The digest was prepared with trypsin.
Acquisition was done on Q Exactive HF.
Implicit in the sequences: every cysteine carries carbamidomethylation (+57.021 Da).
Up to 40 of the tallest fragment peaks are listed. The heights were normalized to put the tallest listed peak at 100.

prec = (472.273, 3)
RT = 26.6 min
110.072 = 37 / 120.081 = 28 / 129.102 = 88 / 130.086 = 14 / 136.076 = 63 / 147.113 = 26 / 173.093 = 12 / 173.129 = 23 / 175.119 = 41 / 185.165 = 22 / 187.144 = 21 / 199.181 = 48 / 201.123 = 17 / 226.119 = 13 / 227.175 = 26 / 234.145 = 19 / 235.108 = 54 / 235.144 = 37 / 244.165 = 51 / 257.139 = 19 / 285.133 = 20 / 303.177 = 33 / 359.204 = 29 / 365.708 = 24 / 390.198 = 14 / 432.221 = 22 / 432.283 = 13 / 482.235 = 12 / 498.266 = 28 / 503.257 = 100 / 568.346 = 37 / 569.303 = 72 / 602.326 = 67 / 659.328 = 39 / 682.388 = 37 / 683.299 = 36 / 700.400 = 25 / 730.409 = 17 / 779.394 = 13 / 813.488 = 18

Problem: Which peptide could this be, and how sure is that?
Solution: LKSQATALVAEQR
Confidence: 0.99
Other candidates: none

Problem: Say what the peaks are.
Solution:
- 175.119: y1
- 303.177: y2
- 432.221: y3
- 503.257: y4
- 602.326: y5
- 682.388: b7-H2O
- 700.400: b7
- 813.488: b8

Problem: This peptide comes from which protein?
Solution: Uncharacterized protein (A0A7M7Q7Y4), residues 332 to 344 (other genes whose proteins hold it: 1).

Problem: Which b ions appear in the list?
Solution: b7 and b8.